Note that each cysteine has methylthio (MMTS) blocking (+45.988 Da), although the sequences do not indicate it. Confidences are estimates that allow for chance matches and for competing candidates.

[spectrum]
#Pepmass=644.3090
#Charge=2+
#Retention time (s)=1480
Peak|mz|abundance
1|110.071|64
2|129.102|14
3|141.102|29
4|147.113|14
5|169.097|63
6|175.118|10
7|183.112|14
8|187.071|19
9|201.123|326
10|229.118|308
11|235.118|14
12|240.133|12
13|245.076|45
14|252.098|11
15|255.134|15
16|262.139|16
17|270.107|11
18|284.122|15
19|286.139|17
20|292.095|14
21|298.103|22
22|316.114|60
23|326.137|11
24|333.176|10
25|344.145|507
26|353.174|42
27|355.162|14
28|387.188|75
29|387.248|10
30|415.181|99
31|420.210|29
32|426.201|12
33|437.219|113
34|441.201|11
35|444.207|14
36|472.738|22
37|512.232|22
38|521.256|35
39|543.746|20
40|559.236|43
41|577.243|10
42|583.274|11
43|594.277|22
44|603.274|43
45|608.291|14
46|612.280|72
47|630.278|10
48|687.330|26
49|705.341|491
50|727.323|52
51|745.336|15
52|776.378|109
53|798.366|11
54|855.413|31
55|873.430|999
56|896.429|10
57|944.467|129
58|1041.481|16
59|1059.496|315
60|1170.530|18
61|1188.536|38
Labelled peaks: 147.11: y1 +K, 262.14: y2 +D, 333.18: y3 +A, 420.21: y4 +S, 521.26: y5 +T, 608.29: y6 +S, 705.34: y7 +P, 353.17: y7^2, 776.38: y8 +A, 873.43: y9 +P, 437.22: y9^2, 944.47: y10 +A, 472.74: y10^2, 1059.50: y11 +D, 1188.54: y12 +E, 229.12: b2 +VE, 344.15: b3 +D, 415.18: b4 +A, 512.23: b5 +P, 583.27: b6 +A, 129.10: y1-H2O, 687.33: y7-H2O, 855.41: y9-H2O, 1041.48: y11-H2O, 1170.53: y12-H2O, 326.14: b3-H2O, 201.12: a2, 387.19: a4, 141.10: internal AP-CO, 169.10: internal AP, 187.07: internal DA, 240.13: internal APA, 245.08: internal ED, 284.12: internal DAP, 286.14: internal PST, 298.10: internal EDA-H2O, 316.11: internal EDA, 355.16: internal DAPA, 444.21: internal PSTSA, 559.24: internal PSTSAD
Sequence: VEDAPAPSTSADK 99%
Molecular formula: C53H86N14O23; Calculated mass: 1286.5990 Da; Mass error: +3.4 ppm; Cleavages seen: 12 of 12; Protein: Nuclear autoantigenic sperm protein (Nasp, Q66HD3); Species: Rattus norvegicus; Precursor neutral mass: 1286.603 Da

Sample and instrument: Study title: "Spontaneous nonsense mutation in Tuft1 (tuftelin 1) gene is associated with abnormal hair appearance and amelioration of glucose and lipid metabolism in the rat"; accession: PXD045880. Sample organism: Rattus norvegicus. Recorded for this sample: strain: BXH6 recombinant inbred; material: liver; genotype: wild type. Proteolytic enzyme: trypsin. The spectra come from Orbitrap Exploris 480, and fragmentation was by HCD.